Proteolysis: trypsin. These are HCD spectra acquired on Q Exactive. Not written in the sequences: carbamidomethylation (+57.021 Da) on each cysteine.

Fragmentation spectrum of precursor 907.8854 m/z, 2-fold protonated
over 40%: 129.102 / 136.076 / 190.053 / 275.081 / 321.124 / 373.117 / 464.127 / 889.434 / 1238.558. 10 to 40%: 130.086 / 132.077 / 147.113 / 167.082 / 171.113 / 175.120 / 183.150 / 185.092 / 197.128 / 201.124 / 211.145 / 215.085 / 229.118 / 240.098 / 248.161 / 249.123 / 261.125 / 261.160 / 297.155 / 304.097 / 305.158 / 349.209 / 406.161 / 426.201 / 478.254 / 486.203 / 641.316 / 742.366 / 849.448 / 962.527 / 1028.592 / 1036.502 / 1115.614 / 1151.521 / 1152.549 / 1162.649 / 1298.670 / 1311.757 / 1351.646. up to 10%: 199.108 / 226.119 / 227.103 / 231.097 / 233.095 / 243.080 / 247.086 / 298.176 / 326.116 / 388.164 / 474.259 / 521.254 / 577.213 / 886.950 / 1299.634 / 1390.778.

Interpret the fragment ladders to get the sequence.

The precursor has m/z 907.8854 and charge 2+, which gives a neutral mass of 1813.756 Da.

Here is the y series, read from the C-terminus and starting from water plus a proton (19.018):
y1 147.113: +128.095 = K
y2 248.161: +101.048 = T
y3 349.209: +101.048 = T
y4 478.254: +129.045 = E
y5 641.316: +163.062 = Y
y6 742.366: +101.050 = T
y7 889.434: +147.068 = F
y8 1036.502: +147.068 = F
y9 1151.521: +115.019 = D
y10 1238.558: +87.037 = S
y11 1351.646: +113.088 = L/I
MH+ - last y ion: 463.12 = a gap (residues unknown)

Series: b; read from: N-terminus; start: a proton (1.007):
b1 190.053: +189.046 = M(+15.99) with the terminal +42.01
b2 304.097: +114.044 = N
b3 464.127: +160.030 = C(+57.02)
b4 577.213: +113.086 = L/I

Answer: the peptide is [Acetyl]-M[Oxidation]NCISDFFTYETTK, with calculated mass 1813.754 Da. The masses do not tell L from I, so that choice is not read from the ladders.

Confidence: 0.99
Annotated peaks:
129.102 y1-H2O+
130.086 y1-NH3+
136.076 immonium Y
147.113 y1+
190.053 b1+
201.124 IS internal
231.097 ET internal
240.098 b2-CH4SO+
247.086 NC-CO internal
248.161 y2+
249.123 FT internal
275.081 NC internal
304.097 b2+
349.209 y3+
388.164 NCI internal
464.127 b3+
478.254 y4+
577.213 b4+
641.316 y5+
742.366 y6+
889.434 y7+
1036.502 y8+
1151.521 y9+
1238.558 y10+
1351.646 y11+